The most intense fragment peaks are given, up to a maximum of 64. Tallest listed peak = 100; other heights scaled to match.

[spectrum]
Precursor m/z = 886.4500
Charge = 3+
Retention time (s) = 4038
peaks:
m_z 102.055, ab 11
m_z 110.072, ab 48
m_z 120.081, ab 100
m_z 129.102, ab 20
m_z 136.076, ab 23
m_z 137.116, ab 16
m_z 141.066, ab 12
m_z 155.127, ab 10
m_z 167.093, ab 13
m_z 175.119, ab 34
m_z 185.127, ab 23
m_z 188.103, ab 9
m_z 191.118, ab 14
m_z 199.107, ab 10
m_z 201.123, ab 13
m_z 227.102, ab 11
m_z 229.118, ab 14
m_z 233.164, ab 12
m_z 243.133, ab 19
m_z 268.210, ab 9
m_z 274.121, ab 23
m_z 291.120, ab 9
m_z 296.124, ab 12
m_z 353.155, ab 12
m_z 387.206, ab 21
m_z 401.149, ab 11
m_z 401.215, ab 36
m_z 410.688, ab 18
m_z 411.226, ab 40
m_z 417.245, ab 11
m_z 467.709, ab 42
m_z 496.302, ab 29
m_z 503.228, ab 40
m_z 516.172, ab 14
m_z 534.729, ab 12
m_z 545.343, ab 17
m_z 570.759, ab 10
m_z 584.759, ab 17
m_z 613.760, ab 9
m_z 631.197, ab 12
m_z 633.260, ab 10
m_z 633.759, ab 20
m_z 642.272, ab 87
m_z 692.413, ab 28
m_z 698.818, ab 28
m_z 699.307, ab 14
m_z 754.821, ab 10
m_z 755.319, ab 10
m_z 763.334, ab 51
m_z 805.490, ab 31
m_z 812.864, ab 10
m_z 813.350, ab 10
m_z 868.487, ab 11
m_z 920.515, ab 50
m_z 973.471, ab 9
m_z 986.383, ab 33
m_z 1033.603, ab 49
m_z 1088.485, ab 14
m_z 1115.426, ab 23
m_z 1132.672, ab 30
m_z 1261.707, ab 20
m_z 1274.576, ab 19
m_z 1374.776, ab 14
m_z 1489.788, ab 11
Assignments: F immonium 120.081, b(11)^2 642.272, b(13)^2 763.334, y(7) 920.515, y(8) 1033.603, H immonium 110.072, b(8)^2 467.709, b(9)^2 503.228, y(1) 175.119, y(6) 805.490, y(9) 1132.672, b(12)^2 698.818, y(5) 692.413, Y immonium 136.076, b(11)-17^2 633.759, y(10) 1261.707, int(LE) 243.133, b(7)^2 410.688, b(10)^2 584.759, y(4) 545.343, int(DL) 229.118, int(DL-28) 201.123, b(3) 353.155, y(3) 417.245, E immonium 102.055, b(11)-18^2 633.260, b(13)-17^2 iso1 755.319, b(14)^2 812.864, b(13)-17^2 754.821, a(2) 188.103
Proposed peptide: NTHATTH[Carbamidomethyl]NAYDLEVIDIFKIER
Estimated confidence: more likely than not
Other possibilities: none found

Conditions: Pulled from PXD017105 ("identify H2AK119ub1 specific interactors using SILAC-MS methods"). Sample: Homo sapiens. Sample conditions: strain: HEK293T; material: nuclear extract pull-down; extract: mononucleosome pull-down, in-gel digest; bait: H2AK119ub1 mononucleosome and unmodified H2A mononucleosome mixed. The peptides come from proteins digested with trypsin. Instrument: Q Exactive, HCD.